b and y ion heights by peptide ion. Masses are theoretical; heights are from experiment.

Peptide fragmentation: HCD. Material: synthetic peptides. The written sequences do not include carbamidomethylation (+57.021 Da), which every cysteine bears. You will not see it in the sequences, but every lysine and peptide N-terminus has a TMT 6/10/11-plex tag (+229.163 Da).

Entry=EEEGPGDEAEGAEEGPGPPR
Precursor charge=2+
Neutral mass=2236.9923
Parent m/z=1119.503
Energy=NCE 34
peak_mz|Abundance|label
1658.687|8|b14
1621.709|35|y17
1564.687|23|y16
1529.644|7|b13
1467.635|8|y15
1410.613|10|y14
1400.601|11|b12
1295.586|71|y13
1272.543|28|b10
1166.544|25|y12
1143.500|13|b9
1095.506|16|y11
1072.463|27|b8
966.464|52|y10
943.421|94|b7
909.442|7|y9
838.405|10|y8
828.394|11|b6
709.363|30|y7
674.319|51|b4
617.298|91|b3
580.320|100|y6
523.299|19|y5
488.255|45|b2
369.224|16|y3
359.213|48|b1
175.119|7|y1

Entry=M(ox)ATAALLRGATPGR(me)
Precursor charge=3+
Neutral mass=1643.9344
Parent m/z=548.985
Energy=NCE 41
peak_mz|Abundance|label
804.449|7|b6
728.416|6|y7
691.365|21|b5
651.874|4|b11(2+)
634.875|100|y13(2+)
599.357|27|y12(2+)
572.315|94|y6
548.833|80|y11(2+)
515.294|12|y5
513.314|43|y10(2+)
444.257|20|y4
421.254|6|y8(2+)
377.206|3|b1
364.712|7|y7(2+)
343.209|35|y3
246.156|4|y2
222.632|2|y4(2+)
189.135|83|y1
172.108|45|y3(2+)

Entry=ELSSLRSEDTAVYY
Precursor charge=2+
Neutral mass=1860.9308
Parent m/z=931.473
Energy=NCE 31
peak_mz|Abundance|label
1517.801|4|b12
1503.733|2|y13
1418.732|4|b11
1347.695|1|b10
1246.648|3|b9
915.546|1|b6
840.936|56|b13(2+)
759.404|100|b12(2+)
709.870|57|b11(2+)
674.351|13|b10(2+)
646.361|3|b4
623.827|80|b9(2+)
566.314|9|b8(2+)
559.329|4|b3
501.793|2|b7(2+)
472.297|8|b2
444.213|2|y3
359.213|18|b1
345.145|33|y2
182.081|4|y1

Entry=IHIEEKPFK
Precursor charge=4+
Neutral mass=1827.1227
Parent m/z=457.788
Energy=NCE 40
peak_mz|Abundance|label
851.482|3|b5
722.440|5|b4
674.916|3|y7(2+)
620.397|52|y3
618.374|22|y6(2+)
604.874|4|b6(2+)
593.397|6|b3
553.852|13|y5(2+)
523.344|27|y2
489.331|14|y4(2+)
480.313|100|b2
426.245|3|b5(2+)
403.585|1|b6(3+)
376.276|31|y1
361.724|9|b4(2+)
343.254|78|b1
310.702|4|y3(2+)
297.202|5|b3(2+)
240.660|18|b2(2+)

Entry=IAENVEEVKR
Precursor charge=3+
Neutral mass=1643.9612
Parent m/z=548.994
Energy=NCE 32
peak_mz|Abundance|label
1113.599|4|b8
1102.642|3|y7
1014.531|29|b7
988.599|3|y6
889.530|9|y5
885.488|47|b6
756.445|36|b5
735.932|97|b9(2+)
657.377|84|b4
651.864|94|y9(2+)
631.445|3|y3
616.346|13|y8(2+)
551.825|50|y7(2+)
543.334|83|b3
494.803|6|y6(2+)
445.269|3|y5(2+)
414.291|18|b2
380.748|100|y4(2+)
343.254|29|b1
316.226|53|y3(2+)
266.692|4|y2(2+)
175.119|56|y1

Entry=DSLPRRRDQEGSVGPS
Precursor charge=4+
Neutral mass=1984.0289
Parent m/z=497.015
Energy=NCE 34
peak_mz|Abundance|label
594.985|100|b14(3+)
575.978|11|b13(3+)
555.838|2|b7(2+)
542.955|9|b12(3+)
513.945|2|b11(3+)
494.937|2|b10(3+)
451.923|1|b9(3+)
370.895|2|b7(3+)
345.197|6|b1
260.124|6|y3
203.103|24|y2

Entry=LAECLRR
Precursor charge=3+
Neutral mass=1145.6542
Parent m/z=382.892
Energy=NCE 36
peak_mz|Abundance|label
816.449|5|b5
804.414|8|y6
733.377|3|y5
703.365|15|b4
604.335|4|y4
543.334|56|b3
444.304|3|y3
414.291|97|b2
402.711|33|y6(2+)
367.192|6|y5(2+)
343.254|81|b1
331.220|3|y2
302.671|34|y4(2+)
222.656|6|y3(2+)
175.119|100|y1
166.114|2|y2(2+)

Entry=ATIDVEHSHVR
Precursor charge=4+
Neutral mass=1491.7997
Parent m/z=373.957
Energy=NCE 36
peak_mz|Abundance|label
764.380|21|y6
635.337|34|y5
630.366|11|b4
515.339|8|b3
498.278|71|y4
489.741|3|y8(2+)
432.228|2|y7(2+)
411.246|21|y3
402.255|100|b2
382.694|3|y6(2+)
318.172|20|y5(2+)
301.207|71|b1
274.187|12|y2
249.643|2|y4(2+)
206.127|2|y3(2+)
175.119|27|y1

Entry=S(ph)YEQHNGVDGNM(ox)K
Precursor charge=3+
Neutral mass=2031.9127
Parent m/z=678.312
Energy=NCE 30
peak_mz|Abundance|label
1079.535|23|y8
965.492|33|y7
954.392|13|b5
908.471|13|y6
817.333|49|b4
809.402|93|y5
755.812|10|b11(2+)
698.790|10|b10(2+)
694.376|77|y4
689.274|32|b3
670.279|100|b9(2+)
637.354|16|y3
612.766|86|b8(2+)
608.801|28|y9(2+)
563.232|98|b7(2+)
534.721|92|b6(2+)
523.311|19|y2
477.700|68|b5(2+)
397.169|14|b1
376.276|41|y1

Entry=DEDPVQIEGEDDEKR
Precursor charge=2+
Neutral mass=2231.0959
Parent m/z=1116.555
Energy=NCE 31
peak_mz|Abundance|label
1758.871|2|y13
1700.734|2|b13
1643.844|40|y12
1571.691|8|b12
1456.664|9|b11
1447.723|4|y10
1341.637|4|b10
1319.664|6|y9
1206.580|9|y8
1155.573|14|b8
1077.537|19|y7
1029.499|3|b14(2+)
1026.531|7|b7
944.460|21|y14(2+)
913.446|11|b6
891.473|6|y5
879.939|5|y13(2+)
822.426|77|y12(2+)
785.388|7|b5
776.446|20|y4
724.365|3|y10(2+)
686.319|2|b4
661.419|22|y3
589.267|100|b3
532.377|11|y2
474.240|7|b2
345.197|8|b1
175.119|5|y1

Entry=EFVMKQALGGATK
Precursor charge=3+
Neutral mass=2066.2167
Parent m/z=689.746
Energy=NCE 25
peak_mz|Abundance|label
855.013|25|y12(2+)
846.525|12|y7
795.958|12|b11(2+)
781.479|12|y11(2+)
775.488|25|y6
760.439|12|b10(2+)
731.928|38|b9(2+)
703.418|100|b8(2+)
662.403|50|y5
646.875|50|b7(2+)
611.357|25|b6(2+)
547.328|12|b5(2+)
477.323|12|y2

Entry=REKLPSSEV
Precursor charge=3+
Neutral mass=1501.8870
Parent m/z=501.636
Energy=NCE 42
peak_mz|Abundance|label
693.411|28|b8(2+)
631.330|5|y6
628.890|35|b7(2+)
585.374|63|b6(2+)
541.858|16|b5(2+)
518.246|30|y5
515.314|26|b2
493.332|60|b4(2+)
436.790|53|b3(2+)
386.271|18|b1
334.161|9|y3
258.161|17|b2(2+)
247.129|5|y2
193.639|19|b1(2+)
118.086|100|y1

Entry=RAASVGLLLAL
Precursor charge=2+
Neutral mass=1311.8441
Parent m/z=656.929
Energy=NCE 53
peak_mz|Abundance|label
997.636|2|b8
884.552|18|b7
856.550|100|y9
771.467|80|b6
714.446|9|b5
615.378|13|b4
528.346|5|b3
457.308|4|b2
442.779|13|b7(2+)
386.237|59|b6(2+)
357.727|11|b5(2+)
203.139|15|y2
132.102|27|y1